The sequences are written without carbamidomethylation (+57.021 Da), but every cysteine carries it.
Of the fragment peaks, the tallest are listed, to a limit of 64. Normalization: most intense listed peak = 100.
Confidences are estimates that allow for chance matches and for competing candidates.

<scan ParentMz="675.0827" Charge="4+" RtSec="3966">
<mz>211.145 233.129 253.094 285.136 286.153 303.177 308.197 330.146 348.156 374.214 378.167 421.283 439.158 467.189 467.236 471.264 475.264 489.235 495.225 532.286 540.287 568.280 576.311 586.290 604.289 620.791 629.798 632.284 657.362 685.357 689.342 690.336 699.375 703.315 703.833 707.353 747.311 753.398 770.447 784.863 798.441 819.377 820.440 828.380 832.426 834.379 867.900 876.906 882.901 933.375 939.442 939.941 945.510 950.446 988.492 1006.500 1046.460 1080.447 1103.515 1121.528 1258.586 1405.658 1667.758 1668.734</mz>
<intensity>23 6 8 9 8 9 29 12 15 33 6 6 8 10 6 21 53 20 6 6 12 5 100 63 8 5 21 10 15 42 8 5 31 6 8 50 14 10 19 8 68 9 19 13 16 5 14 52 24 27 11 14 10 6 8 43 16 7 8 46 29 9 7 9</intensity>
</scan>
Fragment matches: b2 = 211.145, internal HN(deam) = 253.094, internal FH = 285.136, y2-NH3 = 286.153, y2 = 303.177, b3 = 308.197, internal PSY-H2O = 330.146, internal PSY = 348.156, y3 = 374.214, internal YDV = 378.167, b4 = 421.283, internal HN(deam)GE = 439.158, internal PPIY = 471.264, y4 = 475.264, internal PIYD = 489.235, internal FPSY = 495.225, y5 = 576.311, internal PPIYD = 586.290, y11-H2O++ = 620.791, y11++ = 629.798, internal PSYFH = 632.284, internal PPIYDV = 685.357, y6-H2O = 689.342, b6 = 699.375, y6 = 707.353, internal PSYFHN(deam) = 747.311, a7 = 770.447, y13++ = 784.863, b7 = 798.441, y14-H2O++ = 819.377, y7 = 820.440, y14++ = 828.380, y15-H2O++ = 867.900, y15++ = 876.906, b16++ = 939.442, b16++ 13C = 939.941, b8 = 945.510, y16++ = 950.446, y9-H2O = 988.492, y9 = 1006.500, y10-H2O = 1103.515, y10 = 1121.528, y11 = 1258.586, y12 = 1405.658
Possible sequences:
1) IPPIYDVFPSYFHN(deam)GEIMTTAQR 99%
Calculated monoisotopic mass: 2696.2945 Da
Mass error: +2.7 ppm
Bond coverage: 18 of 22
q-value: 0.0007
Protein: Acidic juvenile hormone-suppressible protein 1 (LOC113516266, A0ABM3N002)
Position in protein: 158-180
Species: Galleria mellonella
Observed mass: 2696.302 Da

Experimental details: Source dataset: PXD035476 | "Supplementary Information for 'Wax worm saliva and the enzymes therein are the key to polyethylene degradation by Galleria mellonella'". The sample was prepared from Galleria mellonella. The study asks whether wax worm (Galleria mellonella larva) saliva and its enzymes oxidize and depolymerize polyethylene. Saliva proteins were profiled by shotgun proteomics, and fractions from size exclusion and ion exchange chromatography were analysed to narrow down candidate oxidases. Sample conditions: material: saliva; time: larva; medium: beeswax. The protein sample was treated with trypsin for digestion. Acquisition was done on Q Exactive HF.